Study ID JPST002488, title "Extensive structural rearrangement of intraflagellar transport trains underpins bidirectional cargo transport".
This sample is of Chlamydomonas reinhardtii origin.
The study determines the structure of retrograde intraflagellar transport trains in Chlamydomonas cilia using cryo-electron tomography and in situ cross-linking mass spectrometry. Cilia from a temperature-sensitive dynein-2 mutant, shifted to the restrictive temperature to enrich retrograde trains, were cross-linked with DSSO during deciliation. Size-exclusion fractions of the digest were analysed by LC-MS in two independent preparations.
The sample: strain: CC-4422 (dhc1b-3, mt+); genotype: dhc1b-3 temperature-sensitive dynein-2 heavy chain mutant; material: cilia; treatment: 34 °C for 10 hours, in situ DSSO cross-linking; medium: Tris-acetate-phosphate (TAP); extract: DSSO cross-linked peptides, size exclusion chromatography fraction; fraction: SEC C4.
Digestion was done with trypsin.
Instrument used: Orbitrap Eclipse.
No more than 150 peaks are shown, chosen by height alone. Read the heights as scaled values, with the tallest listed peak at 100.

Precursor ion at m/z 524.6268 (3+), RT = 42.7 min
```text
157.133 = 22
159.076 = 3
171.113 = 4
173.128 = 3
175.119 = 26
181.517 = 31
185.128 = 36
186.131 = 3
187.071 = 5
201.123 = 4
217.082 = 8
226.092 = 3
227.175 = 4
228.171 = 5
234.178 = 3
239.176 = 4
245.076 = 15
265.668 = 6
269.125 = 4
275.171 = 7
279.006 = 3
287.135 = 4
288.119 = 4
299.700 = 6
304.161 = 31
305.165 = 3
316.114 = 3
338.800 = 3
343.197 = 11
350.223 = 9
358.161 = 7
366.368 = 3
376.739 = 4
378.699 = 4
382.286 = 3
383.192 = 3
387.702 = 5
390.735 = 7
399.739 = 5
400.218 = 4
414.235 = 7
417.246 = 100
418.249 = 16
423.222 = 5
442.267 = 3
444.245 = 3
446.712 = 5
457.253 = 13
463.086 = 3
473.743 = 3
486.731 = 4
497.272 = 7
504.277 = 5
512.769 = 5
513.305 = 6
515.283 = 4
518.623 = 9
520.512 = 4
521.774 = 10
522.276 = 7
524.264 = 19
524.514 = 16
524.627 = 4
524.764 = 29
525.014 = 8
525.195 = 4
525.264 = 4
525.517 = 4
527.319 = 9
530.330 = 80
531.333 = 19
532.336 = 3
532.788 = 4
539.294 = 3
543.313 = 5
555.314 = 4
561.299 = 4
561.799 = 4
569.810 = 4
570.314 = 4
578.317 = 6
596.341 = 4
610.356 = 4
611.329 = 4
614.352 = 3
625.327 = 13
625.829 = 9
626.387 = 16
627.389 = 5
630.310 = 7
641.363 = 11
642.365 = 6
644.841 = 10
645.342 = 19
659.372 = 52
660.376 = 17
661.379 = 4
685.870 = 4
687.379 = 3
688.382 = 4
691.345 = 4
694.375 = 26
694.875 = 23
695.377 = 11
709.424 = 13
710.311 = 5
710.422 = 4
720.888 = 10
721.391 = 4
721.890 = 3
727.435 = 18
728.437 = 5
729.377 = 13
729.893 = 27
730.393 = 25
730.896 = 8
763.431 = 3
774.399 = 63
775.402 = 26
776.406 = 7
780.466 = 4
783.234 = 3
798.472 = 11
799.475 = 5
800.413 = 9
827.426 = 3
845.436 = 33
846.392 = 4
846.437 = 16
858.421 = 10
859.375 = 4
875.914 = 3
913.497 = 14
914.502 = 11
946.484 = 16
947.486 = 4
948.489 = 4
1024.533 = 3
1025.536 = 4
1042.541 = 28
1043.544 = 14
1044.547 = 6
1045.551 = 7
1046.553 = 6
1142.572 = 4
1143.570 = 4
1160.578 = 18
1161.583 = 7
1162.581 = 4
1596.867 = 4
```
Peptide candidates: {"IAVKDVTADELLER": "99%"}
Molecular formula: C68H118N18O24
Calculated monoisotopic mass: 1570.8566 Da
Intensity explained: 76%
Source protein: Uncharacterized protein (CHLRE_07g325751v5, A0A2K3DJH0)
Protein positions: 63-76
Species: Chlamydomonas reinhardtii
Measured neutral mass: 1570.859 Da
Fragment matches: 157.133: a2; 159.076: AD-CO internal; 171.113: AV internal; 173.128: VT-CO internal; 175.119: y1; 185.128: b2; 186.131: b2 M+1; 187.071: AD internal; 201.123: VT internal; 217.082: DE-CO internal; 227.175: LL internal; 228.171: VK internal; 245.076: DE internal; 265.668: y4++; 287.135: y2-NH3; 288.119: TAD internal; 304.161: y2; 305.165: y2 M+1; 316.114: ADE internal; 343.197: VKD internal; 358.161: DEL internal; 378.699: y6-H2O++; 387.702: y6++; 390.735: b8-H2O++; 399.739: b8++; 400.218: y3-NH3; 414.235: AVKD internal; 417.246: y3; 418.249: y3 M+1; 423.222: y7++; 442.267: VKDV internal; 444.245: KDVT internal; 457.253: b9++; 473.743: y8++; 512.769: b10-H2O++; 513.305: y4-NH3; 518.623: precursor-H2O+++; 521.774: b10++; 522.276: b10++ M+1; 524.627: precursor+++; 527.319: b5; 530.330: y4; 531.333: y4 M+1; 532.336: y4 M+2; 578.317: b11++; 626.387: b6; 627.389: b6 M+1; 641.363: y5-H2O; 642.365: y5-H2O M+1; 644.841: y11++; 659.372: y5; 660.376: y5 M+1; 661.379: y5 M+2; 694.375: y12++; 694.875: y12++ M+1; 695.377: y12++ M+2; 709.424: b7-H2O; 710.422: b7-H2O M+1; 720.888: y13-H2O++; 721.391: y13-H2O++ M+1; 721.890: y13-H2O++ M+2; 727.435: b7; 728.437: b7 M+1; 729.893: y13++; 730.393: y13++ M+1; 730.896: y13++ M+2; 774.399: y6; 775.402: y6 M+1; 776.406: y6 M+2; 780.466: b8-H2O; 798.472: b8; 799.475: b8 M+1; 827.426: y7-H2O; 845.436: y7; 846.437: y7 M+1; 913.497: b9; 914.502: b9 M+1; 946.484: y8; 947.486: y8 M+1; 948.489: y8 M+2; 1024.533: b10-H2O; 1025.536: b10-H2O M+1; 1042.541: b10; 1043.544: b10 M+1; 1044.547: b10 M+2; 1045.551: y9; 1046.553: y9 M+1; 1142.572: y10-H2O; 1143.570: y10-H2O M+1; 1160.578: y10; 1161.583: y10 M+1; 1162.581: y10 M+2